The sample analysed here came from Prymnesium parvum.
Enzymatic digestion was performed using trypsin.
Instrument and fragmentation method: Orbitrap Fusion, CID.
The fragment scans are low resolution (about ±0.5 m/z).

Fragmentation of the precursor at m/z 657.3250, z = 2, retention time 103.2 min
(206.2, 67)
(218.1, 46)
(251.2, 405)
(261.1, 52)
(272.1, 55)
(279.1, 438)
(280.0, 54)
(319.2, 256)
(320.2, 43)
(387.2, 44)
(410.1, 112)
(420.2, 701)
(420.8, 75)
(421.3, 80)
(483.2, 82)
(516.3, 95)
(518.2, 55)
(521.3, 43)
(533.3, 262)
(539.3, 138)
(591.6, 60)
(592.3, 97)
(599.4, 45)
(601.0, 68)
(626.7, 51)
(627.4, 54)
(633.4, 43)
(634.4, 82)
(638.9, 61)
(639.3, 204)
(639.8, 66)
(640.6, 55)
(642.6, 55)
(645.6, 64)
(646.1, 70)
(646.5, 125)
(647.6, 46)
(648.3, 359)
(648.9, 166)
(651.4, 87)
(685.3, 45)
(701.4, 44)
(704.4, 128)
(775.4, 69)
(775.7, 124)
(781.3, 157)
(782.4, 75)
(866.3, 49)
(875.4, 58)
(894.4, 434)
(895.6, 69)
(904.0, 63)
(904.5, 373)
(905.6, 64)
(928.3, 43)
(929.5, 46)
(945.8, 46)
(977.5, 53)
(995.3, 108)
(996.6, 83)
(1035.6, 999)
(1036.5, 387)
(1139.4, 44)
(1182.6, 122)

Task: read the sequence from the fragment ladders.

The precursor's neutral mass is 1312.635 Da, given m/z 657.3250 and charge 2+.

y series, C-terminal end first, starting from the mass of water plus a proton (19.018):
y2 218.1: +199.1 = a gap (could be A + K/Q, in either order)
y3 319.2: +101.1 = T
y4 420.2: +101.0 = T
y5 533.3: +113.1 = L/I
y6 646.5: +113.2 = L/I
y7 775.4: +128.9 = E
y8 904.5: +129.1 = E
y9 1035.6: +131.1 = M
y10 1182.6: +147.0 = F
Subtracting the last y ion from MH+: 131.0 = M

The b ladder begins at 1.007 (a proton) and is read from the N-terminus:
b2 279.1: +278.1 = a gap (could be D + Y, or F + M, or M + M(+15.99), in either order)
b3 410.1: +131.0 = M
b4 539.3: +129.2 = E
b6 781.3: +242.0 = a gap (could be E + L/I, or K/Q + N, in either order)
b7 894.4: +113.1 = L/I
b8 995.3: +100.9 = T
Taking water and the last b ion from MH+ leaves 300.3 = a gap (could be H + Y, or N + W, in either order)

These singly charged ions give only part of the sequence: MFMEELLTT[199.1 Da]. L stands for leucine or isoleucine, which have the same mass.

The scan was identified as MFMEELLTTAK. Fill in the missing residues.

The gap of 199.1 is AK, calculated 199.132.
The whole peptide comes to 1312.641 Da, against 1312.635 measured.

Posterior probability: 0.99
Peak assignments:
- 218.1: y(2)
- 251.2: a(2)
- 261.1: b(2)-H2O
- 279.1: b(2)
- 319.2: y(3)
- 410.1: b(3)
- 420.2: y(4)
- 516.3: y(5)-NH3
- 518.2: y(9)++
- 521.3: b(4)-H2O
- 533.3: y(5)
- 539.3: b(4)
- 592.3: y(10)++
- 646.5: y(6)
- 647.6: y(6) 13C
- 648.3: precursor-H2O++
- 775.4: y(7)
- 781.3: b(6)
- 782.4: b(6) 13C
- 894.4: b(7)
- 895.6: b(7) 13C
- 904.5: y(8)
- 905.6: y(8) 13C
- 977.5: b(8)-H2O
- 995.3: b(8)
- 1035.6: y(9)
- 1036.5: y(9) 13C
- 1182.6: y(10)